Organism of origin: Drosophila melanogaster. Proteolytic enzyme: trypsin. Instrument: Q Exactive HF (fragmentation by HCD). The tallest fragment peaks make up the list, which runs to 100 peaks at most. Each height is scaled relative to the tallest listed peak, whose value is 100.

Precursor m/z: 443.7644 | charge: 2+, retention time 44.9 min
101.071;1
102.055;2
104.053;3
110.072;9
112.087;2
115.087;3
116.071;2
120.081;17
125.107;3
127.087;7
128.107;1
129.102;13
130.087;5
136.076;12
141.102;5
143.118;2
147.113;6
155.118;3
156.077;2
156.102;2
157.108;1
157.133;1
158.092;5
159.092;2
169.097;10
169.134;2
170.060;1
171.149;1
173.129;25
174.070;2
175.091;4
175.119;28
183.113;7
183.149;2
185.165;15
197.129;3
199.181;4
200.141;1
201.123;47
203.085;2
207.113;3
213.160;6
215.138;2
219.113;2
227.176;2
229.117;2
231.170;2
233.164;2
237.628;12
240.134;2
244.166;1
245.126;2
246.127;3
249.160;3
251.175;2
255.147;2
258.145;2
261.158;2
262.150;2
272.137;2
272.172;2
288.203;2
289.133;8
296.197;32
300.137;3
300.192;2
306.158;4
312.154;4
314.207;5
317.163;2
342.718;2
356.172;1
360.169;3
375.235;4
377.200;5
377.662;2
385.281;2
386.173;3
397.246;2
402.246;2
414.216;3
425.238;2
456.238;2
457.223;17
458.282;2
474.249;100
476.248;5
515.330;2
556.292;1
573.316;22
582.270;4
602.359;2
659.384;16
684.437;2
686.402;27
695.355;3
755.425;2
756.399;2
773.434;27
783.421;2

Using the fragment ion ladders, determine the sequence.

The precursor has m/z 443.7644 and charge 2+, which gives a neutral mass of 885.514 Da.

Reading the y ions from the C-terminus, with water plus a proton (19.018) as the start:
y1 175.119: +156.101 = R
y2 306.158: +131.039 = M
y3 377.200: +71.042 = A
y4 474.249: +97.049 = P
y5 573.316: +99.067 = V
y6 686.402: +113.086 = L/I
y7 773.434: +87.032 = S
Remaining mass between the last y ion and MH+: 113.09 = L/I

b-ion series, N-terminus onward, starting at 1.007 (a proton):
b2 201.123: +200.116 = a gap, perhaps L/I + S, or T + V
b3 314.207: +113.084 = L/I

The assignment is LSLVPAMR, and calculation gives its mass as 885.511 Da. The mass differences alone cannot distinguish L from I.

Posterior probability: 0.99
Peak annotations: 175.12 y1+ | 306.16 y2+ | 377.20 y3+ | 474.25 y4+ | 237.63 y4++ | 573.32 y5+ | 686.40 y6+ | 773.43 y7+ | 201.12 b2+ | 314.21 b3+ | 157.11 y1-H2O+ | 158.09 y1-NH3+ | 289.13 y2-NH3+ | 360.17 y3-NH3+ | 456.24 y4-H2O+ | 457.22 y4-NH3+ | 229.12 y4-NH3++ | 556.29 y5-NH3+ | 755.43 y7-H2O+ | 183.11 b2-H2O+ | 296.20 b3-H2O+ | 173.13 a2+ | 141.10 PA-CO internal | 169.10 PA internal | 169.13 VP-CO internal | 175.09 AM-CO internal | 185.17 LV-CO internal | 197.13 VP internal | 203.09 AM internal | 213.16 LV internal | 300.14 PAM internal | 300.19 SLV internal | 397.25 SLVP internal | 104.05 M immonium | 112.09 R-NH3 immonium